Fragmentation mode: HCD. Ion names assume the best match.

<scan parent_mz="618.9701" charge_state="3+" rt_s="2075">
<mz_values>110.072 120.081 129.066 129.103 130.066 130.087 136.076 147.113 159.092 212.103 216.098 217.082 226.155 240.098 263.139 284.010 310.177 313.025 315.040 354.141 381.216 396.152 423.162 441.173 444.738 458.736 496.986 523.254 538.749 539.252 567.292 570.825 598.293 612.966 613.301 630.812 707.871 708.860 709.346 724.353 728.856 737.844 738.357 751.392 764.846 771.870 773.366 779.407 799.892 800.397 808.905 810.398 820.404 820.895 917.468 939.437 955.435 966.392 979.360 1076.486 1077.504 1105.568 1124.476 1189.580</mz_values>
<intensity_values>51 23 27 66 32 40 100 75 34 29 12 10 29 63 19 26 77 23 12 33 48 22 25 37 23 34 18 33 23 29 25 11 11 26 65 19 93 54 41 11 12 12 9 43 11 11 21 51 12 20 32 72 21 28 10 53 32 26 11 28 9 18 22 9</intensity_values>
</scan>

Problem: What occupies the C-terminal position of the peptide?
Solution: Residue: lysine (K).

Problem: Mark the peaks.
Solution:
- y1 +K, 147.11
- y2 +Y, 310.18
- y3 +A, 381.22
- y4 +W, 567.29
- y6 +GW, 810.40
- y7 +E, 939.44
- y8 +H, 1076.49
- y8++, 538.75
- y9 +I, 1189.58
- y11++ +PK, 707.87
- y12++ +S, 751.39
- b2 +(-17.03)-QQ, 240.10
- b3 +N, 354.14
- b4 +S, 441.17
- b7 +PKI, 779.41
- b8++ +H, 458.74
- b9++ +E, 523.25
- b12++ +GWW, 737.84
- b13++ +A, 773.37
- y1-H2O, 129.10
- y1-NH3, 130.09
- y13-NH3++, 799.89
- b4-H2O, 423.16
- b13-NH3++, 764.85
- a2, 212.10
- precursor-H2O+++, 612.97
- precursor-NH3+++, 613.30
- int PK, 226.16
- Imm-H, 110.07
- Imm-Y, 136.08
- Imm-W, 159.09
- y8++ iso1, 539.25
- y13-NH3++ iso1, 800.40

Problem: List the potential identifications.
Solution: (-17.03)-QQNSPKIHEGWWAYK
Confidence: firm

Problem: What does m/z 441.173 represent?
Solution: m/z 441.173 is identified as b4, representing the first 4 residues (QQNS), charge 1+.

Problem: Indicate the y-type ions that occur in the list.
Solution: y1, y2, y3, y4, y6, y7, y8, y9, y11 and y12.